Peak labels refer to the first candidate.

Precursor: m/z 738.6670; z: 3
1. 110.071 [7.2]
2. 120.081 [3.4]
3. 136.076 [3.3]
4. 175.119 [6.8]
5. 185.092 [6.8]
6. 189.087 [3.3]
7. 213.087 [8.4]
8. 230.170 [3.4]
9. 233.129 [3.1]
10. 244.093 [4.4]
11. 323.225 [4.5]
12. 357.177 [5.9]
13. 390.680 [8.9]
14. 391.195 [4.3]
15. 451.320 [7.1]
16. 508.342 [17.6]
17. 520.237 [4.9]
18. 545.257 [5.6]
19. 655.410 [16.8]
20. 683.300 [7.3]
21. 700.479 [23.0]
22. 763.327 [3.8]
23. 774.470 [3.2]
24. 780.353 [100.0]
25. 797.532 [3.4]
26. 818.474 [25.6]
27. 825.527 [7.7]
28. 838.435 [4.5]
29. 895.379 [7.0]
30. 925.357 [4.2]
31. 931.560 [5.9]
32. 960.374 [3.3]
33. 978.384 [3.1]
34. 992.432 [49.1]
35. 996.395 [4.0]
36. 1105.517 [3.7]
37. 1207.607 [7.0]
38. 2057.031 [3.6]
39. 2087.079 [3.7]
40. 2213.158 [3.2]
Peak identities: y1 at 175.119, y3 at 391.195, y4 at 520.237, y5 at 683.300, y6 at 780.353, y6^2 at 390.680, y7 at 895.379, y8 at 992.432, y9 at 1105.517, b2 at 189.087, b9 at 925.357, b10 at 996.395, y6-17 at 763.327, b10-18 at 978.384, internal-PD-28 at 185.092, internal-PD at 213.087, imm Y at 136.076
Match: STSSC[Carbamidomethyl]ISSDALLPDPYESER (almost certain)
Molecular formula: C91H144N24O38S; Theoretical neutral mass: 2212.9794 Da; Precursor mass error: -0.1 ppm; Backbone bonds with an ion: 11 of 19; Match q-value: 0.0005; From protein: Histone-lysine N-methyltransferase SETD7 (Setd7, A0A8I6A0F7); Taxon: Rattus norvegicus

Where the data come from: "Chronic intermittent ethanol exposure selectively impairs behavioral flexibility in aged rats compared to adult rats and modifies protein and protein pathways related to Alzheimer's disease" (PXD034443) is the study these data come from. Sample organism: Rattus norvegicus. The sample: material: hippocampus; time: young adult (8 weeks old at start); tmt mix: ethanol gavage and water gavage rats; fraction: 1. Digest: trypsin. Measurements were performed with Q Exactive HF as the instrument.